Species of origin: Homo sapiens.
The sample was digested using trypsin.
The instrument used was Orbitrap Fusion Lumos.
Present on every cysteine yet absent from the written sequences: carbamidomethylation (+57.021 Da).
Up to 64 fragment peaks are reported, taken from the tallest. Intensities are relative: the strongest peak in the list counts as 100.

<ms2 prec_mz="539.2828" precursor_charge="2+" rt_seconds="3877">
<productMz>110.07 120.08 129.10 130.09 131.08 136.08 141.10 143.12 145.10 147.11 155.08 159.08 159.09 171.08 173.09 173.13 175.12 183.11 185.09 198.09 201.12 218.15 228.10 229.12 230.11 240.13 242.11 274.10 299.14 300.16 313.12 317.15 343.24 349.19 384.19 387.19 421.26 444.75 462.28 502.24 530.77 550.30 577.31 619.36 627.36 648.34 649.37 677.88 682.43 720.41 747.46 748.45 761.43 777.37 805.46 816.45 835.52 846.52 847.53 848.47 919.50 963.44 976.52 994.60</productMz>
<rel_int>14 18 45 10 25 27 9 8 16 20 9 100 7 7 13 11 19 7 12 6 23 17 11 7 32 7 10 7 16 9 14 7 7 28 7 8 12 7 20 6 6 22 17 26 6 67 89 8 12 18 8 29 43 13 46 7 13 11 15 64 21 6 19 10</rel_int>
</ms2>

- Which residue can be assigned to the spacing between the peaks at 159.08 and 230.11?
  Peak-to-peak difference 71.03; matches alanine (A), residue mass 71.04.

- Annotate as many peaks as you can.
  y_1	147.11
y_2	218.15
y_3	349.19
y_4	462.28
y_5	577.31
y_6	648.34
y_7	761.43
y_8	848.47
y_9	919.50
y_10	976.52
b_2	159.08
b_3	230.11
b_4	317.15
y_1-H2O	129.10
y_1-NH3	130.09
y_2-NH3	201.12
b_4-H2O	299.14
a_2	131.08
precursor-NH3 2+	530.77
DI internal	229.12
LAD internal	300.16
SLAD internal	387.19

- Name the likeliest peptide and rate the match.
  TGASLADIMAK
Match probability: 99%
Close rivals: -

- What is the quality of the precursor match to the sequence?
  m/z (calc) = 539.2841; error = -2.4 ppm.